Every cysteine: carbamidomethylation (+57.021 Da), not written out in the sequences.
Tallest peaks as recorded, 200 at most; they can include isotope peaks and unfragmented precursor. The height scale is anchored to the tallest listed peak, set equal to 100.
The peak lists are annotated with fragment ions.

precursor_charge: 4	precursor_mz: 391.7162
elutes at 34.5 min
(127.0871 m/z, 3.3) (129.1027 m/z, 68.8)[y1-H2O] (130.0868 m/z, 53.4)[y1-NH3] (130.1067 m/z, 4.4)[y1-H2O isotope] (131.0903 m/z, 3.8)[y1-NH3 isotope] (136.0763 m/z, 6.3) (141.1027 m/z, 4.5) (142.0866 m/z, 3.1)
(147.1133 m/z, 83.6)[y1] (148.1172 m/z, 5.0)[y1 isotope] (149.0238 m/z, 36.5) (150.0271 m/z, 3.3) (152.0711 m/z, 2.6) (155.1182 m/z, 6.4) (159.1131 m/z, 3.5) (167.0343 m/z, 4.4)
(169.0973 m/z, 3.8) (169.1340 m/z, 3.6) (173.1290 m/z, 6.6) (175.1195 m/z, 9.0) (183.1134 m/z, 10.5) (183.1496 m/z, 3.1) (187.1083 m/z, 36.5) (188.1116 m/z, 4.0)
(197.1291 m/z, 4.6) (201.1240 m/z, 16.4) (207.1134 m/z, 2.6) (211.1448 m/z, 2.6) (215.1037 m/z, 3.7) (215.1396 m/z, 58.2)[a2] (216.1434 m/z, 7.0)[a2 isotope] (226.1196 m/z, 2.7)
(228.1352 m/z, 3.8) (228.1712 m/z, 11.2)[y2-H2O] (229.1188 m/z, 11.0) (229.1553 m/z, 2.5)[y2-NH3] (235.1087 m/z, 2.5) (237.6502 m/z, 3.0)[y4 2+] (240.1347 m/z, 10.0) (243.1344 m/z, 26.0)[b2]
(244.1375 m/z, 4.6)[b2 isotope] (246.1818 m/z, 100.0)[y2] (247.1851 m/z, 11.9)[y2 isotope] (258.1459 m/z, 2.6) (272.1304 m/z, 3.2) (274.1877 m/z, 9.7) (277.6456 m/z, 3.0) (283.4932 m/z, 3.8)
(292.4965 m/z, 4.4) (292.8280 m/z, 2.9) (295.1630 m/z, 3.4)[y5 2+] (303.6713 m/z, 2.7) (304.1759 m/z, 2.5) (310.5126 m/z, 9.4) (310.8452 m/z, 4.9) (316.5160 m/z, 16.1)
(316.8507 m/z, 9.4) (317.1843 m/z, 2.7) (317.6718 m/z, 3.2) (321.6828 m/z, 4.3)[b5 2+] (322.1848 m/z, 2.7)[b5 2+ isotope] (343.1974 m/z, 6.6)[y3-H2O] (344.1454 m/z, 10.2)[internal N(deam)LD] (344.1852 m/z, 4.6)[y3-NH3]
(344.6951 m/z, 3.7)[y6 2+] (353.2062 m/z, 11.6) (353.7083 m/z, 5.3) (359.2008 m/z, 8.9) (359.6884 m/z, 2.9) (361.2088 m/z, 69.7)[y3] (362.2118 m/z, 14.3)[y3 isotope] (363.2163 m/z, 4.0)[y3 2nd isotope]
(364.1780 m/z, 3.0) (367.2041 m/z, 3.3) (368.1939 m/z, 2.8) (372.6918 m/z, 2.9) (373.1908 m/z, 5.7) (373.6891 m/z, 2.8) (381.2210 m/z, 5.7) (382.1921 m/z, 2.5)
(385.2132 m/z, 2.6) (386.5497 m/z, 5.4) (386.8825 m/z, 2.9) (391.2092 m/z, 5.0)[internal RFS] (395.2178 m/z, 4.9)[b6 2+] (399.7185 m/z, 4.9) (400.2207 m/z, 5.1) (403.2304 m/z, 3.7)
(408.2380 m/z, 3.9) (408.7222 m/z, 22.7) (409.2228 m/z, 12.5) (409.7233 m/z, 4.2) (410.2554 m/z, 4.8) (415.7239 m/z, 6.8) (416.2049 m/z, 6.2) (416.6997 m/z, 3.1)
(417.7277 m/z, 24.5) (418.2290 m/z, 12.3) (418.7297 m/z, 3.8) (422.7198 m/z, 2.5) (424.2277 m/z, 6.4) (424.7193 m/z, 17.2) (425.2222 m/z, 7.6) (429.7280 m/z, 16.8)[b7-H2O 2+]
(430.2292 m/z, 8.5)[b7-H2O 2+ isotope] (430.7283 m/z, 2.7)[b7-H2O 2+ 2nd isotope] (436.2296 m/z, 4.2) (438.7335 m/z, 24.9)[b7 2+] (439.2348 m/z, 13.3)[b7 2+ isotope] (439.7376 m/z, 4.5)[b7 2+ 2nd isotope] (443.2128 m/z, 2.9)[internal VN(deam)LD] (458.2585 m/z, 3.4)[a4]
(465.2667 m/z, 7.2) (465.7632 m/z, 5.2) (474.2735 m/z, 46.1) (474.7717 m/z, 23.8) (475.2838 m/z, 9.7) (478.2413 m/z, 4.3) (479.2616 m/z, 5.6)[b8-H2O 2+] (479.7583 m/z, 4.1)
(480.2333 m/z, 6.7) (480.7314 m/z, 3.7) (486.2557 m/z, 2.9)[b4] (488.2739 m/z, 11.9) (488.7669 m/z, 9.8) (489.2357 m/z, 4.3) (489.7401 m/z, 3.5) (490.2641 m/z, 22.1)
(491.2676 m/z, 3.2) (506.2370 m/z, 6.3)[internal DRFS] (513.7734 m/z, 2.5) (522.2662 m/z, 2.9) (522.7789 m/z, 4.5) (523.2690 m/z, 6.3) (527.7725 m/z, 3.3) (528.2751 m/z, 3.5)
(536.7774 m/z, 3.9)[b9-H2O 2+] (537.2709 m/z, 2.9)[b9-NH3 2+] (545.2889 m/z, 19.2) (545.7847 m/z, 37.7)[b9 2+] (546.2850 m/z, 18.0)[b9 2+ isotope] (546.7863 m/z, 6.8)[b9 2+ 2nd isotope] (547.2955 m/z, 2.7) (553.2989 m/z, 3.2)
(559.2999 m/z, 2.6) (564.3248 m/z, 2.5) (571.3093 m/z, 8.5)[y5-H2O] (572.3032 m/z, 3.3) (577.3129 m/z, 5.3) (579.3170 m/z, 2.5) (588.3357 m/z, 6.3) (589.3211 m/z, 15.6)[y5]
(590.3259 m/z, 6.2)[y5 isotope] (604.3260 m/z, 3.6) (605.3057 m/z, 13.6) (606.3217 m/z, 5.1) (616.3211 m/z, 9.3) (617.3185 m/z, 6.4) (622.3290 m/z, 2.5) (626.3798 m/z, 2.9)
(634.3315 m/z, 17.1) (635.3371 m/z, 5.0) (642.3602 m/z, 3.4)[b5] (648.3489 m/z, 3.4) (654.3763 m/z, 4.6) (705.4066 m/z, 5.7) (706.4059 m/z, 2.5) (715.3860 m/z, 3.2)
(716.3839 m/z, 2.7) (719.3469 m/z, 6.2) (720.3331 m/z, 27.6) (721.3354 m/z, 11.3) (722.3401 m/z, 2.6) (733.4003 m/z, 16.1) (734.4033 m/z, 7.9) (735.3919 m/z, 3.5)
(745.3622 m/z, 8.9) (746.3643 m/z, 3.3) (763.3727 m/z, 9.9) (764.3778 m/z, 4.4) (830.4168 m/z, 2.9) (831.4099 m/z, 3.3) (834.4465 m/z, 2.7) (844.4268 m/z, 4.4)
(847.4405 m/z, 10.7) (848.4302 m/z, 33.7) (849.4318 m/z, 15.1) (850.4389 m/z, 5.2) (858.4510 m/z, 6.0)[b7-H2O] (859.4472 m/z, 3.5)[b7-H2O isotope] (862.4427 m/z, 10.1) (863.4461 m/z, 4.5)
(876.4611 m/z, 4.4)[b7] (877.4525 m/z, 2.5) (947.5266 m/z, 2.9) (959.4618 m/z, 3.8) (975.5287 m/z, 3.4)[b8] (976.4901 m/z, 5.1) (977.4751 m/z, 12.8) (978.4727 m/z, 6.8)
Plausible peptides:
  LEKDRFSVN(deam)LDVK [very likely]
Theoretical neutral mass: 1562.8304 Da
Precursor mass error: +3.4 ppm
Backbone bonds with an ion: 10 of 12
From protein: Alpha-crystallin B chain (CRYAB, P02511)
Position in protein: 70-82
Organism: Homo sapiens
Precursor neutral mass: 1562.836 Da

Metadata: In terms of species, the sample is from Homo sapiens. The sample: material: lens fiber cells; extract: urea-insoluble fraction; lens region: inner nucleus. The peptides result from digestion with trypsin. Peptides were fragmented with HCD and the spectra were recorded on Q Exactive.